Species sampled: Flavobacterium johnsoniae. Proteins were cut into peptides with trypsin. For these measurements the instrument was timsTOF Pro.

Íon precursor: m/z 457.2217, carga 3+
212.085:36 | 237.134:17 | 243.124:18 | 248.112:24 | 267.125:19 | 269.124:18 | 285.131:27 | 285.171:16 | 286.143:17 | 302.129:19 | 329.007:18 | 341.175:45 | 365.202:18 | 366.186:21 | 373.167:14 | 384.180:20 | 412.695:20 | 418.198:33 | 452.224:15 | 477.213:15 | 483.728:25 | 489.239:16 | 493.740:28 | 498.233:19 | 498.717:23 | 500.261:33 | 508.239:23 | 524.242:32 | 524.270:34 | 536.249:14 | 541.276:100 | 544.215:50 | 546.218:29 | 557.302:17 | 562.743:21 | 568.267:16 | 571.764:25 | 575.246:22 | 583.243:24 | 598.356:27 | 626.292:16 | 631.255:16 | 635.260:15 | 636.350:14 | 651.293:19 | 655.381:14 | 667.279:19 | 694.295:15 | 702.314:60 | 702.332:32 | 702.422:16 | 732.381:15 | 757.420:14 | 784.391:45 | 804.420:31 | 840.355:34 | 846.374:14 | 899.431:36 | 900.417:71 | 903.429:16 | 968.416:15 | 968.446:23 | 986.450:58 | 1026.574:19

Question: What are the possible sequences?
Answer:
- VHFSDGSVHQEK	99%

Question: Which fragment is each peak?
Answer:
237.134,b2
366.186,b3-H2O
452.224,SVHQ internal
483.728,b9^2+
493.740,y9^2+
524.242,y4-NH3
541.276,y4
784.391,y7
899.431,y8
968.446,y9-H2O
986.450,y9

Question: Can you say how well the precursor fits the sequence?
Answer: The m/z should be 457.2214 in theory, so the error is +0.8 ppm.

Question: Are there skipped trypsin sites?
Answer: Missed cleavages: none.

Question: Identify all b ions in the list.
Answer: b2 and b9.

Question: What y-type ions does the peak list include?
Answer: y4, y7, y8 and y9.